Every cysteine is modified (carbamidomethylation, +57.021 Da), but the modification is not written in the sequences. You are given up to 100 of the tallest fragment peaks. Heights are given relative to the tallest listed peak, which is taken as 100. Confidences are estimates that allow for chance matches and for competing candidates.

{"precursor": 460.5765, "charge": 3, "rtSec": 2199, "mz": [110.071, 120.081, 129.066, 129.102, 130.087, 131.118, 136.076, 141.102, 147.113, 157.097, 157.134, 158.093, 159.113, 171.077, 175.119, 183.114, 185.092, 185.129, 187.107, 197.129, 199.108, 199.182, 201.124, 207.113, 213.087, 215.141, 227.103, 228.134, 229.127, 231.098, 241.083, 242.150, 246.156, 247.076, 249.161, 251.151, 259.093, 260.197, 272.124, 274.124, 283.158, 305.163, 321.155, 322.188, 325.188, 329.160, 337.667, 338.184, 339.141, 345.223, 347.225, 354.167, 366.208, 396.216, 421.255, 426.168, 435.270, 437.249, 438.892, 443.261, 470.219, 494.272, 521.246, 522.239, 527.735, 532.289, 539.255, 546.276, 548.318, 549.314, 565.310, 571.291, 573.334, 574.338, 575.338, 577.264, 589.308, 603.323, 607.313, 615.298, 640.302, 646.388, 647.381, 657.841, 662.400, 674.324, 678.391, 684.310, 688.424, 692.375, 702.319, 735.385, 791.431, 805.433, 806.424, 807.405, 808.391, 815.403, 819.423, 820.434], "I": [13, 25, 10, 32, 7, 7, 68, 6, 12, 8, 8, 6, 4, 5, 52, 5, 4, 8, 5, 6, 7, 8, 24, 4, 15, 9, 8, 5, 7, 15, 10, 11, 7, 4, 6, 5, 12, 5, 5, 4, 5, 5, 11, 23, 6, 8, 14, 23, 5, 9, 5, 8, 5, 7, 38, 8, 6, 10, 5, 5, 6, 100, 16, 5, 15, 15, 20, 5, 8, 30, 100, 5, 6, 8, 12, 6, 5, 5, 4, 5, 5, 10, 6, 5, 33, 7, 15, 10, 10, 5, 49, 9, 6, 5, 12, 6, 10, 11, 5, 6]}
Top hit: NSHSLYLAGVYR - 0.99
Mods: none | Bond coverage: 9 of 11 | Organism: Mus musculus | Precursor neutral mass: 1378.708 Da
Fragment assignments:
- 110.071: Imm-H
- 129.066: int. AG
- 129.102: int. GV-CO
- 136.076: Imm-Y
- 157.097: int. GV
- 157.134: int. LA-CO
- 158.093: y(1)-NH3
- 175.119: y(1)
- 183.114: int. SL-H2O
- 185.129: int. LA
- 201.124: int. SL
- 228.134: int. AGV
- 242.150: int. LAG
- 283.158: y(5)++
- 321.155: y(2)-NH3
- 338.184: y(2)
- 339.141: b(3)
- 426.168: b(4)
- 437.249: y(3)
- 494.272: y(4)
- 521.246: b(5)-H2O
- 539.255: b(5)
- 565.310: y(5)
- 674.324: a(6)
- 678.391: y(6)
- 684.310: b(6)-H2O
- 702.319: b(6)
- 815.403: b(7)

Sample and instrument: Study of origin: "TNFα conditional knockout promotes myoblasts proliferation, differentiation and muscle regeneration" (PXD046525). Sample from Mus musculus. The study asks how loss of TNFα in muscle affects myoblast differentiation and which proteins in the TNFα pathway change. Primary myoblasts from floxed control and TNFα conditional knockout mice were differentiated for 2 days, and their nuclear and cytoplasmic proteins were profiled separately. Experimental condition: material: primary myoblasts; genotype: floxed control (Tnf flox); time: 2 days differentiation; extract: nuclear protein fraction. Proteolytic enzyme: trypsin. MS/MS on Orbitrap Exploris 480, fragmentation by HCD.